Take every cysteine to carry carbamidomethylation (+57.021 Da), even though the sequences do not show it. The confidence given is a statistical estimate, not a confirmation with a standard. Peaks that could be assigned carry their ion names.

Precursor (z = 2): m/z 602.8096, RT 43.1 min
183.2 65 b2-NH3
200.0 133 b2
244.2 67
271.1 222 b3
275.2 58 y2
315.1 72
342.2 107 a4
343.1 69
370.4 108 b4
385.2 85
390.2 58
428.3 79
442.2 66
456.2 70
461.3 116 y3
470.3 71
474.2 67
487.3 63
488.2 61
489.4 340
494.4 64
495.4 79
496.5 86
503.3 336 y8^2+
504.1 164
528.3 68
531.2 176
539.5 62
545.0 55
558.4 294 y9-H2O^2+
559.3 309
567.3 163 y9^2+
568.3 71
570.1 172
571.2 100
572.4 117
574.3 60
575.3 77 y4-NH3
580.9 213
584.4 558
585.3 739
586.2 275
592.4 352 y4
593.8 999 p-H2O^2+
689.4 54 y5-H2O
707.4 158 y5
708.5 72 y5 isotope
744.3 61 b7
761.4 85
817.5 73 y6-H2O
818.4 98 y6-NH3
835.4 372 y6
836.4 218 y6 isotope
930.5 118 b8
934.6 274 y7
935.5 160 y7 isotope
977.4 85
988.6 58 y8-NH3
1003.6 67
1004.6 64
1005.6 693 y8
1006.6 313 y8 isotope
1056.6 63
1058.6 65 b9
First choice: AQAVQDMWKK
Reliability: almost certain
PTMs: none
Chemical formula: C53H85N15O15S
Calculated mass: 1203.6070 Da
Precursor mass error: -2.0 ppm
Backbone bonds with an ion: 9 of 9
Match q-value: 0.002
Protein match: Oligopeptide transport system substrate-binding protein (HNR31_001697, A0A7W0BXU7)
Neutral mass: 1203.605 Da
Cleavage: one end was not made by the enzyme
Order not fixed by the main ion series: none

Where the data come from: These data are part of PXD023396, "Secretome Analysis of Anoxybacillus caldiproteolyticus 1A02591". Species: Thermaerobacillus caldiproteolyticus. Conditions of this sample: strain: 1A02591; material: culture supernatant (secretome); medium: casein medium (0.3% casein, 0.2% yeast extract, artificial seawater, pH 7.5); time: 12 h growth at 55°C; extract: TCA/acetone precipitated proteins, trypsin digest; genome: JAEILW000000000. Digested with trypsin. Spectra were acquired by CID fragmentation; the instrument was LTQ Orbitrap Elite. Fragment masses are of low resolution, good to about 0.5 m/z.